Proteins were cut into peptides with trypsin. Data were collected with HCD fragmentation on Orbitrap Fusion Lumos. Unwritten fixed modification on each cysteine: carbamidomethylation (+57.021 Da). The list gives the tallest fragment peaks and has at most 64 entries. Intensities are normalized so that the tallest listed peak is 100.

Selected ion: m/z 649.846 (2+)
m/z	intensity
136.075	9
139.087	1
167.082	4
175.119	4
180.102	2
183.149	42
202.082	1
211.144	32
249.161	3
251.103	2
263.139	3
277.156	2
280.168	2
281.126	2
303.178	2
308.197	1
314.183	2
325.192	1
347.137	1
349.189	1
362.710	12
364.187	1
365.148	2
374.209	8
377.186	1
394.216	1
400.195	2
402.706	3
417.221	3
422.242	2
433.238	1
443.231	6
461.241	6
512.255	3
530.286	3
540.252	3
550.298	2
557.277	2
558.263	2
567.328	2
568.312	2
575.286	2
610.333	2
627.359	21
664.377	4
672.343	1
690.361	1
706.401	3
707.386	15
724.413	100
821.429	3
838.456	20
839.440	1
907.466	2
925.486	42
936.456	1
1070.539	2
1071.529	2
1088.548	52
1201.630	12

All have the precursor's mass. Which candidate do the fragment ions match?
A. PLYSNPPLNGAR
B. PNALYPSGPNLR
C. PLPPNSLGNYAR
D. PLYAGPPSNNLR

Which one? A, PLYSNPPLNGAR. Count the b and y ions that match: 16 for A, 2 for B, 5 for C and 6 for D.

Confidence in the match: 99%
Matched peaks:
- y1, 175.119
- y3, 303.178
- y4, 417.221
- y6, 627.359
- y6^2, 314.183
- y7, 724.413
- y7^2, 362.710
- y8, 838.456
- y9, 925.486
- y10, 1088.548
- y11, 1201.630
- b2, 211.144
- b3, 374.209
- b4, 461.241
- b5, 575.286
- b6, 672.343
- y4-17, 400.195
- y6-17, 610.333
- y7-17, 707.386
- y8-17, 821.429
- y10-18, 1070.539
- y10-17, 1071.529
- b4-18, 443.231
- b5-18, 557.277
- b5-17, 558.263
- a2, 183.149
- internal-SN, 202.082
- internal-LY-28, 249.161
- internal-YS, 251.103
- internal-LY, 277.156
- internal-PPL, 308.197
- internal-YSN-18, 347.137
- internal-LYS, 364.187
- internal-YSN, 365.148
- internal-NPPL, 422.242
- internal-PPLNGA, 550.298
- Y immonium, 136.075